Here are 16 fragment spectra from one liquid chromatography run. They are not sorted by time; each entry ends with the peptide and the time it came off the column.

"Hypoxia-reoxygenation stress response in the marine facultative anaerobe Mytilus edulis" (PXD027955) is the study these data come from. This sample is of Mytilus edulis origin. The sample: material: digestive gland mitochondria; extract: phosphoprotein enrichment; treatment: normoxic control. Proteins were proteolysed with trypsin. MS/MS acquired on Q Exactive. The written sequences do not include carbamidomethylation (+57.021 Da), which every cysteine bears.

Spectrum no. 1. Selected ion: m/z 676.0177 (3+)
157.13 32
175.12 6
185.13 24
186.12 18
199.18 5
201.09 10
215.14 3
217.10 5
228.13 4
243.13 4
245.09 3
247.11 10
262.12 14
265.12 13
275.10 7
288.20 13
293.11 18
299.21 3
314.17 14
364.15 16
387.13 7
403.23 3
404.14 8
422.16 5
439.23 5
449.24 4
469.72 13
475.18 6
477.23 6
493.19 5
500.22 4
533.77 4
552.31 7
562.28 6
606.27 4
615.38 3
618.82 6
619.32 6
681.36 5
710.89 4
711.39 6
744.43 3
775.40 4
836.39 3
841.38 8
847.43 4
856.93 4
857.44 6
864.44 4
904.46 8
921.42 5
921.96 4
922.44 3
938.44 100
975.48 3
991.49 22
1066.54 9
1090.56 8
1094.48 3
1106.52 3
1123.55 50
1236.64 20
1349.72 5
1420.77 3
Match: ALEYEALIGKPCEITYR
How sure: almost certain, 99%
Ions assigned: a2 157.13, y1 175.12, b2 185.13, internal-GK 186.12, internal-EA 201.09, internal-IT 215.14, internal-LE 243.13, internal-TY-18 247.11, internal-TY 265.12, internal-EY-18 275.10, internal-EY 293.11, internal-IGK 299.21, b3 314.17, internal-YEA 364.15, internal-PCE 387.13, internal-EYE-18 404.14, internal-EYE 422.16, y3 439.23, a4 449.24, y7^2+ 469.72, b4 477.23, internal-EYEA 493.19, internal-PCEI 500.22, y8^2+ 533.77, y4 552.31, y9^2+ 562.28, b5 606.27, y10^2+ 618.82, y10^2+ isotope 619.32, y5 681.36, y12^2+ 710.89, y12^2+ isotope 711.39, y13^2+ 775.40, y6 841.38, y14^2+ 856.93, y14^2+ isotope 857.44, y7 938.44, y8 1066.54, y9-17 1106.52, y9 1123.55, y10 1236.64, y11 1349.72, y12 1420.77
Likely interfering peptide: FNVSCEVIDLR [z=2] - b2 262.12, y2 288.20, y3 403.23, y5 615.38, y6 744.43, y7 904.46, y8 991.49, y9 1090.56
Retention time: 95.5 min

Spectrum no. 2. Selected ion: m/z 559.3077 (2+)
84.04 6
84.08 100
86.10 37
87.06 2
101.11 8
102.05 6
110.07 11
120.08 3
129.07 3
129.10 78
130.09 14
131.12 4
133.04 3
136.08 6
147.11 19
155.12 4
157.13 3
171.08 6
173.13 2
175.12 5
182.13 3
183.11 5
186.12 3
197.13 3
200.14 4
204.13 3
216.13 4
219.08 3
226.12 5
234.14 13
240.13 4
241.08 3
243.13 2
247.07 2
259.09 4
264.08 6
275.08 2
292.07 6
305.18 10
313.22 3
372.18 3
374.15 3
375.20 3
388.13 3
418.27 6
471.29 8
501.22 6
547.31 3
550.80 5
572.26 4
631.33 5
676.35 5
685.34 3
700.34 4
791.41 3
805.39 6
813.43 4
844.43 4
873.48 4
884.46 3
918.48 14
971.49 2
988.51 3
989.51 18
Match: KALEEEIASK
How sure: almost certain, 99%
Ions assigned: imm(E-18) 84.04, imm(K-17) 84.08, imm(L/I) 86.10, a1 101.11, imm(E) 102.05, y1-18 129.10, y1-17 130.09, y1 147.11, b2-18 182.13, b2-17 183.11, b2 200.14, y2-18 216.13, y2 234.14, y3 305.18, b3 313.22, internal-LEE 372.18, internal-EEE 388.13, y4 418.27, internal-LEEE 501.22, y5 547.31, p-17^2+ 550.80, y6 676.35, b6 700.34, y7 805.39, b7 813.43, y8 918.48, y9 989.51
Retention time: 33.7 min

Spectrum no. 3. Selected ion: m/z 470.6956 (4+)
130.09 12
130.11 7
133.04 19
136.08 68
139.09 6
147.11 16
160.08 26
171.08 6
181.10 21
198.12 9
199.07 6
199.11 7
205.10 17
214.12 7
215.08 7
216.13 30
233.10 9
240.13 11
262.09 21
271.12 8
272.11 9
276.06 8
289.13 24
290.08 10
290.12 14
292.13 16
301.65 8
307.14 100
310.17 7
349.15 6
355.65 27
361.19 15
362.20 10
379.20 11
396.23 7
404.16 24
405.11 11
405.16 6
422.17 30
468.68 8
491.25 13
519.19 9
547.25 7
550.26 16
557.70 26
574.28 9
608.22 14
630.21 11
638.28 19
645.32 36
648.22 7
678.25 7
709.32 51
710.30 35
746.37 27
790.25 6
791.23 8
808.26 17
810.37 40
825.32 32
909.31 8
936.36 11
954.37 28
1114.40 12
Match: SKYQGTTCEDCKDCK
How sure: almost certain, 99%
Ions assigned: y1-17 130.09, imm(C(cam)) 133.04, imm(Y) 136.08, y1 147.11, b3-18^2+ 181.10, b2-18 198.12, b2-17 199.11, b2 216.13, internal-TC 262.09, internal-DC 276.06, y2-18 289.13, internal-CE 290.08, y2-17 290.12, internal-YQ 292.13, y2 307.14, internal-YQG 349.15, y5^2+ 355.65, b3-18 361.19, b3 379.20, y3-18 404.16, internal-CED 405.11, y3 422.17, y7-18^2+ 468.68, internal-DCKD 519.19, b5-17 547.25, y4 550.26, y8^2+ 557.70, y9^2+ 608.22, y11-18^2+ 678.25, y5 710.30, y6 825.32, y7-18 936.36, y7 954.37, y8 1114.40
Retention time: 11.8 min

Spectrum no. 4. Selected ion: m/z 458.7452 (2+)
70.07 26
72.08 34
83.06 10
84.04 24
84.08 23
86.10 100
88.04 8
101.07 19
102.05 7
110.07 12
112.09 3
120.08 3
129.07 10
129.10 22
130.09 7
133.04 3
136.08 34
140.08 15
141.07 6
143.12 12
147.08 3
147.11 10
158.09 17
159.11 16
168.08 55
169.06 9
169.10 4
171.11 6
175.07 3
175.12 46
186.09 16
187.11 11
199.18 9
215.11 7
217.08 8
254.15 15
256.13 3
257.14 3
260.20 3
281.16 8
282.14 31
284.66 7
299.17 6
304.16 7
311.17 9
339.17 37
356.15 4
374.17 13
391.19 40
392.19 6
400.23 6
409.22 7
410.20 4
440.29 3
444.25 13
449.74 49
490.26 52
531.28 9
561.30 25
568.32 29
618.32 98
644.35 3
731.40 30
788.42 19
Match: QGLGAVSER
How sure: almost certain, 99%
Ions assigned: imm(V) 72.08, imm(E-18) 84.04, imm(L/I) 86.10, a1 101.07, imm(E) 102.05, imm(R-17) 112.09, internal-GA 129.07, internal-GL-28 143.12, a2 158.09, internal-VS-28 159.11, b2-18 168.08, b2-17 169.06, internal-VS-18 169.10, internal-GL 171.11, y1 175.12, b2 186.09, internal-VS 187.11, internal-SE 217.08, b3-18 281.16, b3-17 282.14, b3 299.17, y2 304.16, b4-17 339.17, y3-17 374.17, y3 391.19, b5-18 409.22, b5-17 410.20, p-18^2+ 449.74, y4 490.26, y5 561.30, y6 618.32, y7 731.40, y8 788.42
Retention time: 28.5 min

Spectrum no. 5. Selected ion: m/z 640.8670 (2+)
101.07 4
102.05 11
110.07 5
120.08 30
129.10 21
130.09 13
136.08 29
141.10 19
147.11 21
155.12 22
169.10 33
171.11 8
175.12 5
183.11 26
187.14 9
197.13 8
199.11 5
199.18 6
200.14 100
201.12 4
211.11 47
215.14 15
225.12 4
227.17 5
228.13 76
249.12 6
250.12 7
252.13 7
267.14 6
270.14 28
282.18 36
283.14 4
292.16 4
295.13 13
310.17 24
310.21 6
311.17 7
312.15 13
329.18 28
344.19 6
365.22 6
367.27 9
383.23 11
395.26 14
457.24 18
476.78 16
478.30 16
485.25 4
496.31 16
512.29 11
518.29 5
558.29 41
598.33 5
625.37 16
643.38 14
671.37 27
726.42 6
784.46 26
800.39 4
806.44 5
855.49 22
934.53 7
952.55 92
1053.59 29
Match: NLTPALLTFYK
How sure: almost certain, 99%
Ions assigned: imm(F) 120.08, y1-18 129.10, y1-17 130.09, imm(Y) 136.08, internal-PA-28 141.10, y1 147.11, internal-PA 169.10, internal-TP-28 171.11, internal-LT-28 187.14, internal-LT-18 197.13, internal-TP 199.11, internal-LL-28 199.18, a2 200.14, b2-17 211.11, internal-LT 215.14, internal-LL 227.17, b2 228.13, internal-TF 249.12, internal-TPA-18 252.13, internal-TPA 270.14, internal-PAL 282.18, y2-18 292.16, y2 310.17, b3-18 311.17, b3-17 312.15, b3 329.18, internal-LTPA 383.23, internal-PALL 395.26, y3 457.24, y8^2+ 476.78, internal-PALLT 496.31, y9-18^2+ 518.29, y4 558.29, internal-PALLTF 643.38, y5 671.37, y6 784.46, y7 855.49, y8-18 934.53, y8 952.55, y9 1053.59
Retention time: 105.8 min

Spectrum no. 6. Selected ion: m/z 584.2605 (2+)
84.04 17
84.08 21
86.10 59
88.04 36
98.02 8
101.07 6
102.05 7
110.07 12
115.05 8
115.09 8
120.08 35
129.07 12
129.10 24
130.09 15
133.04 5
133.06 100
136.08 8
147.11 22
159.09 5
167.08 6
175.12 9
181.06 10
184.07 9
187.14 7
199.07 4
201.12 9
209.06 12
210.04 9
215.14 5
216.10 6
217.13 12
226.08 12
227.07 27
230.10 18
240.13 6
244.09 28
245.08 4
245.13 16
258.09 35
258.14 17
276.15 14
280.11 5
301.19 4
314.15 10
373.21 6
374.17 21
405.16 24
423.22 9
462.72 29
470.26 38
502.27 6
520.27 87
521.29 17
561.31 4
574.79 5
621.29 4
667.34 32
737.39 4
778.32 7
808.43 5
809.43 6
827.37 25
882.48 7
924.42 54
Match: DQPCFPFEK
How sure: almost certain, 99%
Ions assigned: imm(E-18) 84.04, imm(K-17) 84.08, a1 88.04, imm(Q) 101.07, imm(E) 102.05, imm(F) 120.08, y1-18 129.10, y1-17 130.09, imm(C(cam)) 133.04, y1 147.11, a2 216.10, internal-FP-28 217.13, b2-18 226.08, b2-17 227.07, internal-PC-28 230.10, b2 244.09, internal-FP 245.13, internal-PC 258.09, y2-18 258.14, y2 276.15, internal-PFE 374.17, internal-PCF 405.16, y3 423.22, y7^2+ 462.72, y4-18 502.27, y4 520.27, y5 667.34, internal-PCFPFE 778.32, y6 827.37, y7 924.42
Retention time: 88.3 min

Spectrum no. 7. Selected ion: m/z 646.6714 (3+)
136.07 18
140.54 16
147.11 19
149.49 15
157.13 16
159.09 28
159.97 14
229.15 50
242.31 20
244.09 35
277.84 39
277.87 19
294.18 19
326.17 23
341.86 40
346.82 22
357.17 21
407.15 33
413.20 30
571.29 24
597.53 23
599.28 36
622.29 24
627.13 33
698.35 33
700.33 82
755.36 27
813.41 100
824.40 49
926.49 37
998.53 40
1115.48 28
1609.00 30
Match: SPLDWVGSVAILNEYFK
How sure: almost certain, 99%
Ions assigned: imm(Y) 136.07, y1 147.11, imm(W) 159.09, internal-NE 244.09, y2 294.18, internal-PLD 326.17, internal-LNE 357.17, internal-NEY 407.15, b4 413.20, b5 599.28, b6 698.35, y5 700.33, b7 755.36, y6 813.41, b8-18 824.40, y7 926.49
Retention time: 152.2 min

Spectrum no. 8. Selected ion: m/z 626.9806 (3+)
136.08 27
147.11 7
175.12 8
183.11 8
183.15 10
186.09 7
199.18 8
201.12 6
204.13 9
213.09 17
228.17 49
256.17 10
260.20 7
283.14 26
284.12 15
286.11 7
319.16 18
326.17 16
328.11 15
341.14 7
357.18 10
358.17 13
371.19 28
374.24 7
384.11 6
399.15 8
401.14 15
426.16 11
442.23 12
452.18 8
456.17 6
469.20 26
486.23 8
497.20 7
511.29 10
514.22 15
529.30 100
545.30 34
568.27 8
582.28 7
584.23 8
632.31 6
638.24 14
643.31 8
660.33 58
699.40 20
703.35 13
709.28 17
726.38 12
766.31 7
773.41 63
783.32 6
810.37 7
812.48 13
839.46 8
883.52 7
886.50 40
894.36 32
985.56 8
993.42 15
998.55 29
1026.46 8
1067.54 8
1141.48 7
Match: FYDPDAGQVLLDGNNIK
How sure: almost certain, 99%
Ions assigned: imm(Y) 136.08, y1 147.11, y2 260.20, a2 283.14, internal-PDA 284.12, internal-GNN 286.11, internal-DPD 328.11, internal-PDAG 341.14, y3 374.24, internal-DPDA 399.15, internal-DGNN 401.14, b3 426.16, internal-PDAGQ 469.20, y5 545.30, internal-PDAGQV 568.27, b5 638.24, y6-17 643.31, y6 660.33, b6 709.28, b7 766.31, y7 773.41, y8 886.50, b8 894.36, y9 985.56, b9 993.42
Retention time: 100.6 min

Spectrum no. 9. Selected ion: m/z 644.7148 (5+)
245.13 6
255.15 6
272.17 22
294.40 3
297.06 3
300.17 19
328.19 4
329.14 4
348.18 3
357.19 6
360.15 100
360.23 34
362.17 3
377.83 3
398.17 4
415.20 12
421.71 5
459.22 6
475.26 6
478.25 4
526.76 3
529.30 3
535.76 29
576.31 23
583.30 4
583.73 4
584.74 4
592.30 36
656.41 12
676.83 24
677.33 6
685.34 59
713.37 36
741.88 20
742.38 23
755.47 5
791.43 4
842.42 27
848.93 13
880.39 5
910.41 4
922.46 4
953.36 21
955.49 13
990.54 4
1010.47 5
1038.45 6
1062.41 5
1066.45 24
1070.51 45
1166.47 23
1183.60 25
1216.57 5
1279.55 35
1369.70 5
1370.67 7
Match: NVDANM(ox)DKFDIPFDVIWLDIEHTDGKR
How sure: almost certain, 99%
Ions assigned: internal-PF 245.13, internal-IW-28 272.17, internal-IW 300.17, internal-DVI 328.19, b3 329.14, y6-18^2+ 348.18, y6^2+ 357.19, internal-PFD 360.15, y3 360.23, internal-FDV 362.17, internal-WLD 415.20, y7^2+ 421.71, internal-PFDV 459.22, y4 475.26, y8^2+ 478.25, y9-18^2+ 526.76, y9^2+ 535.76, y5 576.31, y10-18^2+ 583.30, b10^2+ 583.73, y10^2+ 592.30, y11-17^2+ 676.83, y11^2+ 685.34, y6 713.37, y12^2+ 741.88, y12^2+ isotope 742.38, y13^2+ 791.43, y7 842.42, y14^2+ 848.93, y15^2+ 922.46, y8 955.49, b17-17^2+ 1010.47, y9 1070.51, b10 1166.47, y10 1183.60, b11 1279.55, y11 1369.70
Retention time: 142.6 min

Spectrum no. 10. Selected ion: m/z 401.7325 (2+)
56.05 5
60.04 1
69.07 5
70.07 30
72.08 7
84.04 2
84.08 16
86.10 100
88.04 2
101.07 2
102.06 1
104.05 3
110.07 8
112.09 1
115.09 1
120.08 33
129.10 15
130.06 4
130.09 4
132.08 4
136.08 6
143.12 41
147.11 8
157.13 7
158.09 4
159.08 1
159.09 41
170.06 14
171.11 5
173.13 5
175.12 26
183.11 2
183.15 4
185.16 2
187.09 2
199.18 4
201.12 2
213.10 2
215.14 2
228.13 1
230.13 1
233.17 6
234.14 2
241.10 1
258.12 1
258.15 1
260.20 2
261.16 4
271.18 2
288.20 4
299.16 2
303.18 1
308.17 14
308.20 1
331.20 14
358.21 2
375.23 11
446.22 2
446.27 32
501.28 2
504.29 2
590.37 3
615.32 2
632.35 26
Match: GLWASIR
How sure: highly likely, 95%
Ions assigned: imm(S) 60.04, imm(L/I) 86.10, imm(R-17) 112.09, a2 143.12, y1-17 158.09, imm(W) 159.09, b2 171.11, internal-SI-28 173.13, y1 175.12, internal-SI-18 183.11, internal-SI 201.12, internal-WA-28 230.13, internal-WA 258.12, y2-17 271.18, y2 288.20, y5-17^2+ 308.17, y3-17 358.21, y3 375.23, y4 446.27, y5-17 615.32, y5 632.35
Retention time: 69.4 min

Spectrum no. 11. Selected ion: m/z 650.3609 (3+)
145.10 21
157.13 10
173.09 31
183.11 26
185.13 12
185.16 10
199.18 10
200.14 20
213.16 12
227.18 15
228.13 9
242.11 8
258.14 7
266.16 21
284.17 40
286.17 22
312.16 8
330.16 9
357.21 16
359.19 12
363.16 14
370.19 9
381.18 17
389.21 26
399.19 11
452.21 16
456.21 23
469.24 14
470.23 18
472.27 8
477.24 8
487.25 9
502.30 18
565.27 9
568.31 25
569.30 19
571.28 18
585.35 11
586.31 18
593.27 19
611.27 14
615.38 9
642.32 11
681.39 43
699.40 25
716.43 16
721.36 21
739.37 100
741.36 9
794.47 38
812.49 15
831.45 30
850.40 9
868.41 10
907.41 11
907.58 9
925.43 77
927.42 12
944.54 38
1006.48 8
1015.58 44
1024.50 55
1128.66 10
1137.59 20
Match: QVSTAVLLIVGEPATADHK
How sure: almost certain, 99%
Ions assigned: internal-VL-28 185.16, internal-LL-28 199.18, a2 200.14, internal-VL 213.16, internal-LL 227.18, b2 228.13, y2-18 266.16, y2 284.17, internal-VSTA 359.19, y7^2+ 370.19, y3 399.19, internal-PATAD 456.21, b5-18 469.24, y4 470.23, b5 487.25, b6-18 568.31, y11^2+ 569.30, y5 571.28, b6 586.31, internal-PATADH 593.27, y6 642.32, b7-18 681.39, b7 699.40, y7-18 721.36, y7 739.37, b8-18 794.47, b8 812.49, y8-18 850.40, y8 868.41, y9-18 907.41, y9 925.43, y10-18 1006.48, y10 1024.50, y11 1137.59
Likely interfering peptide: TAIAIDTIINQK [z=2] - b2 173.09, b3 286.17, b4 357.21, y3 389.21, y4 502.30, y5 615.38, y6 716.43, y7 831.45, y8 944.54, y9 1015.58, y10 1128.66
Retention time: 93.8 min

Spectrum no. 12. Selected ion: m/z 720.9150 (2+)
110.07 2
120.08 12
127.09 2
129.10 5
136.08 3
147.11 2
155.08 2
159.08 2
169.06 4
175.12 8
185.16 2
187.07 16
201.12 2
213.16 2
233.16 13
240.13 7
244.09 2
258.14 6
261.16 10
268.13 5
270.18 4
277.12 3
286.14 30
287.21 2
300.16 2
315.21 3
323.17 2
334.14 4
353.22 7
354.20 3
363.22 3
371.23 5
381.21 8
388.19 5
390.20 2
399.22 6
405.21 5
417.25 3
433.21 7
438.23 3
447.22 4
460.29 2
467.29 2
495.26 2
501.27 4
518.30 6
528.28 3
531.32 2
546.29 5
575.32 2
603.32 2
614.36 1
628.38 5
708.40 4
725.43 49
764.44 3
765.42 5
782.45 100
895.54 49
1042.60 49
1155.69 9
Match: EGVIFIGPPATAIR
How sure: almost certain, 99%
Ions assigned: imm(F) 120.08, internal-GP-28 127.09, internal-GP 155.08, a2 159.08, b2-18 169.06, y1 175.12, internal-VI-28 185.16, b2 187.07, internal-VI 213.16, internal-IF-28 233.16, a3 258.14, internal-IF 261.16, b3-18 268.13, internal-GVI 270.18, b3 286.14, internal-GPPA 323.17, y7^2+ 363.22, a4 371.23, b4-18 381.21, b4 399.22, internal-GVIF 417.25, internal-PPATA 438.23, y4 460.29, a5 518.30, b5-18 528.28, y5 531.32, b5 546.29, y6 628.38, y7-17 708.40, y7 725.43, y8-18 764.44, y8-17 765.42, y8 782.45, y9 895.54, y10 1042.60, y11 1155.69
Retention time: 101.3 min

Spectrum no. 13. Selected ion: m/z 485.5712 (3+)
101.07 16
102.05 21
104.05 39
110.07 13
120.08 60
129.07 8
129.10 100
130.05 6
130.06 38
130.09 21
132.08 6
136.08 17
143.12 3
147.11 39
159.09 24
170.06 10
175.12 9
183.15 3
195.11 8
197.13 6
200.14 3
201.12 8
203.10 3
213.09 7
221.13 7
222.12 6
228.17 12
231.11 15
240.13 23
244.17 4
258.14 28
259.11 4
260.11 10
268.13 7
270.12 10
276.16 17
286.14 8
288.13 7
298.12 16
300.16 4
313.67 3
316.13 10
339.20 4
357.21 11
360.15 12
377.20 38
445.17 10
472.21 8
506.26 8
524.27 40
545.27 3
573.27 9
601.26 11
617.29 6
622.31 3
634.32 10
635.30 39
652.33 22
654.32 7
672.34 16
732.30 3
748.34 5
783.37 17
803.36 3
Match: VKEWEMQFTEK
How sure: almost certain, 99%
Ions assigned: imm(Q) 101.07, imm(E) 102.05, imm(M) 104.05, imm(F) 120.08, y1-18 129.10, y1-17 130.09, y1 147.11, imm(W) 159.09, b2 228.17, y2-18 258.14, internal-MQ 260.11, y2 276.16, internal-EW-28 288.13, internal-EW-18 298.12, internal-EW 316.13, b3-18 339.20, b3 357.21, y3 377.20, internal-EWE 445.17, y4-18 506.26, y4 524.27, internal-KEWE 573.27, y5-18 634.32, y5-17 635.30, y5 652.33, b5-18 654.32, b5 672.34, y6 783.37, b6 803.36
Retention time: 70.3 min

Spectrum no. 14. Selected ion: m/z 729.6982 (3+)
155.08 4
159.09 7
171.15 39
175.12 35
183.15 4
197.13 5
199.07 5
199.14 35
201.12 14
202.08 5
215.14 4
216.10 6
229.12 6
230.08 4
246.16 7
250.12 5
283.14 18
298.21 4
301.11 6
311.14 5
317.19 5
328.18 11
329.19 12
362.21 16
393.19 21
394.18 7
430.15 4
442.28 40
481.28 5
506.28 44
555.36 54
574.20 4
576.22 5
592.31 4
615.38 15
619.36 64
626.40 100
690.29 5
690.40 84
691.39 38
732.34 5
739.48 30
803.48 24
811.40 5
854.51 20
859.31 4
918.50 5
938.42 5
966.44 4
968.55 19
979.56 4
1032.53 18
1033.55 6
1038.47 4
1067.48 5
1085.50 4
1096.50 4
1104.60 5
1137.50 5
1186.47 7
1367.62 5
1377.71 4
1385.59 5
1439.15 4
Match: VVYFTNSGSEANDLALLM(ox)AR
How sure: almost certain, 99%
Ions assigned: a2 171.15, y1 175.12, b2 199.14, internal-DL-28 201.12, internal-NS 202.08, internal-TN 216.10, internal-DL 229.12, internal-ND 230.08, y2 246.16, internal-YF-28 283.14, internal-LAL 298.21, internal-AND 301.11, internal-YF 311.14, y3-64 329.19, b3 362.21, y3 393.19, internal-EAND 430.15, y4-64 442.28, y4 506.28, y5-64 555.36, b5-18 592.31, y5 619.36, y6-64 626.40, y6 690.40, y7-64 739.48, y7 803.48, b7 811.40, y8-64 854.51, y8 918.50, b9-17 938.42, y9-64 968.55
Retention time: 108.2 min

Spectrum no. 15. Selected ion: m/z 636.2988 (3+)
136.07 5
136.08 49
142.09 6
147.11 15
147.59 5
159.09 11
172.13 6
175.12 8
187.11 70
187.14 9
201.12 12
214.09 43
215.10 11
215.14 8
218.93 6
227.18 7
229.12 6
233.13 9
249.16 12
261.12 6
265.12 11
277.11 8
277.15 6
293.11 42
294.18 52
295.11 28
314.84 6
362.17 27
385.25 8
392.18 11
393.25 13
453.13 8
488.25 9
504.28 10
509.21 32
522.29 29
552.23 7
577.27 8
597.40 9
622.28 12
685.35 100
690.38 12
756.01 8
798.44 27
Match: DVFM(ox)LEDNELYEVFK
How sure: almost certain, 99%
Ions assigned: imm(Y) 136.08, y1 147.11, a2 187.11, internal-EV-28 201.12, b2 215.10, internal-EV 229.12, internal-M(ox)L-28 233.13, internal-M(ox)L 261.12, internal-YE-28 265.12, y2-17 277.15, internal-YE 293.11, y2 294.18, internal-FM(ox) 295.11, b3 362.17, internal-YEV 392.18, y3 393.25, y4-18 504.28, b4 509.21, y4 522.29, b5 622.28, y5 685.35, y6 798.44
Retention time: 147.8 min

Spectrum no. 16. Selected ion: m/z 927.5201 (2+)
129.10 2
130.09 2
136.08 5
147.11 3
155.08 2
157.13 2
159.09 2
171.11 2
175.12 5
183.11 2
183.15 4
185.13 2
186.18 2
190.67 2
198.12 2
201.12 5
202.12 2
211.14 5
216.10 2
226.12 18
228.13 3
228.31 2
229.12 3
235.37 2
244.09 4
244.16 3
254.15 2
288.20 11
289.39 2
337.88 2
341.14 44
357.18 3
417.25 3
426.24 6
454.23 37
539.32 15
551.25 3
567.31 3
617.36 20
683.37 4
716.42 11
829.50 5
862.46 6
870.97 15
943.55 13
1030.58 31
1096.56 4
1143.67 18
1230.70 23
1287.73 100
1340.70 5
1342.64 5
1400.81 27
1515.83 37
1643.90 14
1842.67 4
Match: LPQDIGSLSNLVSLELR
How sure: almost certain, 99%
Ions assigned: internal-IG 171.11, y1 175.12, internal-SL-18 183.11, a2 183.15, internal-PQ-28 198.12, internal-SL 201.12, b2 211.14, internal-QD-28 216.10, internal-PQ 226.12, internal-NL 228.13, internal-DI 229.12, internal-QD 244.09, y2 288.20, internal-PQD 341.14, internal-QDI 357.18, y3 417.25, a4 426.24, b4 454.23, a5 539.32, b5 567.31, y5 617.36, y6 716.42, y7 829.50, y16-17^2+ 862.46, y16^2+ 870.97, y8 943.55, y9 1030.58, y10 1143.67, y11 1230.70, y12 1287.73, y13 1400.81, y14 1515.83, y15 1643.90
Retention time: 142.7 min